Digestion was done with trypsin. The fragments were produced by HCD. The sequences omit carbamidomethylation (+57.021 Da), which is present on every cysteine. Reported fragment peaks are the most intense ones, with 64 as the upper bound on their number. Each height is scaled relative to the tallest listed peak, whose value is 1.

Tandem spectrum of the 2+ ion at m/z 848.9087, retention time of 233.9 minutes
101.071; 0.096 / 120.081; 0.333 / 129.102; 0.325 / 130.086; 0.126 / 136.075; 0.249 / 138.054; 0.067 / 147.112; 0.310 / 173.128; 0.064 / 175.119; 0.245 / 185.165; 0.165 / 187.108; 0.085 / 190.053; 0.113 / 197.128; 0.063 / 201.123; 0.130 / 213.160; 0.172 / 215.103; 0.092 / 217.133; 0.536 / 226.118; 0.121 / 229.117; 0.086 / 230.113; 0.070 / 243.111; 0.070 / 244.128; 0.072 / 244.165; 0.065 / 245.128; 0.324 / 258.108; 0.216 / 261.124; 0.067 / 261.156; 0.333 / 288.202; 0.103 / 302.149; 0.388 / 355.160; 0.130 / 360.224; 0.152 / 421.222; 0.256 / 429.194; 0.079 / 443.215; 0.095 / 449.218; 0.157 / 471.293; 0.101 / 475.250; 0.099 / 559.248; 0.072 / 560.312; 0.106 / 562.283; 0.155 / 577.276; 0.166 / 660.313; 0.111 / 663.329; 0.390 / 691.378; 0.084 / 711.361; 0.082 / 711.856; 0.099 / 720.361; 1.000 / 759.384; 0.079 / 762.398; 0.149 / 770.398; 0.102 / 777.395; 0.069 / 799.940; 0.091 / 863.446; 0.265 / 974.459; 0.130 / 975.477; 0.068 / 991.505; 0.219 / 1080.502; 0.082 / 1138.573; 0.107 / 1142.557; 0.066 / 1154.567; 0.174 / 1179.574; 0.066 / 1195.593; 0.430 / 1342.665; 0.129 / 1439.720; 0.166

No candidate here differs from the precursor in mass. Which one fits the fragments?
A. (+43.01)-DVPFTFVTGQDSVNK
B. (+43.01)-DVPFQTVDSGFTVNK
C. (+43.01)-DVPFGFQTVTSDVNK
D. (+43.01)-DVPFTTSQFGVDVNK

Option: C; peptide: (+43.01)-DVPFGFQTVTSDVNK. Per candidate, the matched b and y ions number 10 for A, 9 for B, 17 for C and 10 for D.

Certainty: near certain, 99%
Assignments: Imm-Q = 101.071 | Imm-F = 120.081 | y1-H2O = 129.102 | y1-NH3 = 130.086 | y1 = 147.112 | int TV-CO = 173.128 | int DV-CO = 187.108 | int VP = 197.128 | int TV = 201.123 | int DV = 215.103 | int PF-CO = 217.133 | a2 = 230.113 | y2-NH3 = 244.128 | int PF = 245.128 | b2 = 258.108 | y2 = 261.156 | int PFG = 302.149 | b3 = 355.160 | y3 = 360.224 | int PFGF = 449.218 | y4 = 475.250 | b5 = 559.248 | y5 = 562.283 | int PFGFQ = 577.276 | y6 = 663.329 | y13-H2O 2+ = 711.361 | y13 2+ = 720.361 | y7 = 762.398 | y8 = 863.446 | y9 = 991.505 | y10 = 1138.573 | y11 = 1195.593 | y12 = 1342.665 | y13 = 1439.720